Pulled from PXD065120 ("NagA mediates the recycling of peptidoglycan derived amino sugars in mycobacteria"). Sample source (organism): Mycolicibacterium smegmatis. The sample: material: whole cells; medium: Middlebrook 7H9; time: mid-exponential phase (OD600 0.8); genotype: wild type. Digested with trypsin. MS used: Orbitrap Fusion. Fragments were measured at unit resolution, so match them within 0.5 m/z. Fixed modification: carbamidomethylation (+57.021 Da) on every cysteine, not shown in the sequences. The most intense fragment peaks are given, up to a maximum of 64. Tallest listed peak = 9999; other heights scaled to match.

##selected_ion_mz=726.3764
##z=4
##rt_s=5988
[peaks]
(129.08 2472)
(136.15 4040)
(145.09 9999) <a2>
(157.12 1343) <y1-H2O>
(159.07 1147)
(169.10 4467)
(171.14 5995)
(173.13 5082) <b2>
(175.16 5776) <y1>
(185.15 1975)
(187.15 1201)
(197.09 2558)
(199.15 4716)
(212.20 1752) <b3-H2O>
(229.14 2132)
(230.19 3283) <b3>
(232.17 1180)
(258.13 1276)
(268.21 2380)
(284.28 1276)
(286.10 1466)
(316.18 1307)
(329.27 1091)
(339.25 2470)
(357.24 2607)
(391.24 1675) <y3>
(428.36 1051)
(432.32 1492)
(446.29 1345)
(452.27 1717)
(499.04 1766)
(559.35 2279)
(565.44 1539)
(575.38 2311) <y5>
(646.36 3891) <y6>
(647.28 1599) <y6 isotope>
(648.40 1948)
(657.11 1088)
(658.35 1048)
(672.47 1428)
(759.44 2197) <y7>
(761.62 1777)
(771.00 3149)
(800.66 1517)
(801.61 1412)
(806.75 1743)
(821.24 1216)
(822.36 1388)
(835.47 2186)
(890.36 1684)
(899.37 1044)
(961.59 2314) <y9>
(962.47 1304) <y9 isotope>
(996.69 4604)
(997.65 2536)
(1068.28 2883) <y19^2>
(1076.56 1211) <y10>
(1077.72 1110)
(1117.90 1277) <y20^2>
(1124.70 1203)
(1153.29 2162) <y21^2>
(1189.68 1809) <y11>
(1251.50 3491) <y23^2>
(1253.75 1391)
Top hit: TAGATPVAVALRDHTHDLDAMLAAITDR
Certainty: 99%
Modifications: none
Calculated monoisotopic mass: 2901.4767 Da
Mass error: -0.1 ppm
Share of listed intensity explained: 38%
Cleavages seen: 14 of 27
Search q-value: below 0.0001
From protein: Aromatic amino acid aminotransferase (pat, A0R5X8)
Taxon: Mycolicibacterium smegmatis
Neutral mass: 2901.476 Da
Order not fixed by the main ion series: T1-A2, A4-T5, P6-V7, A10-D17, A20-M21, A24-I25, T26-D27